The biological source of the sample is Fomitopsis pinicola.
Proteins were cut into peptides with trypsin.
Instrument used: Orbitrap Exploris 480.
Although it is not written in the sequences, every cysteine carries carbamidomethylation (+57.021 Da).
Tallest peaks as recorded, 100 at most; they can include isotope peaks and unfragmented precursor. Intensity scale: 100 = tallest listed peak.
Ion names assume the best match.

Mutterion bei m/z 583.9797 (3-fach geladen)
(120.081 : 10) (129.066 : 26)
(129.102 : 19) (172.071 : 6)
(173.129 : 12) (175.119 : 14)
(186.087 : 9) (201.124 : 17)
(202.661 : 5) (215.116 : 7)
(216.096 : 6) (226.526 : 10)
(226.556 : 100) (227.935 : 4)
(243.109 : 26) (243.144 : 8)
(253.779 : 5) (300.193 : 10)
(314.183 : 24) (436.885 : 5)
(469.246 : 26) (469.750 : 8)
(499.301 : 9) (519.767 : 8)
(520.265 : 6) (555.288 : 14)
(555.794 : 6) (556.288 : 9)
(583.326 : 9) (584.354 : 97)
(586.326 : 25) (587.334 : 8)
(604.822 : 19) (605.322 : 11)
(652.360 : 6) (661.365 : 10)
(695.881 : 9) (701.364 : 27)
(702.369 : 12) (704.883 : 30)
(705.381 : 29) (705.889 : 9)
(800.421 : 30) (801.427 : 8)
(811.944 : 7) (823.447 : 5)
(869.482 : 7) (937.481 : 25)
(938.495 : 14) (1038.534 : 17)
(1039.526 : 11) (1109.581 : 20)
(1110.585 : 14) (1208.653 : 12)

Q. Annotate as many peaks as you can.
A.
* 175.12 = y1 +R
* 499.30 = y4 +PNL
* 586.33 = y5 +S
* 701.36 = y6 +D
* 800.42 = y7 +V
* 937.48 = y8 +H
* 469.25 = y8++
* 1038.53 = y9 +T
* 519.77 = y9++
* 1109.58 = y10 +A
* 555.29 = y10++
* 1208.65 = y11 +V
* 604.82 = y11++
* 661.37 = y12++ +I
* 704.88 = y13++ +S
* 129.07 = b2 +AG
* 186.09 = b3 +G
* 243.11 = b4 +G
* 652.36 = y12-H2O++
* 695.88 = y13-H2O++
* 215.12 = a4
* 172.07 = int(GGG)
* 173.13 = int(SI-CO)
* 201.12 = int(SI)
* 300.19 = int(VSI)
* 469.75 = y8++ M+1
* 520.27 = y9++ M+1
* 555.79 = y10++ M+1
* 587.33 = y5 M+1
* 605.32 = y11++ M+1
* 702.37 = y6 M+1
* 705.38 = y13++ M+1
* 705.89 = y13++ M+2
* 801.43 = y7 M+1
* 1110.59 = y10 M+1

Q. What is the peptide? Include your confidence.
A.
1. AGGGVSIVATHVDSPNLR, near certain, 99%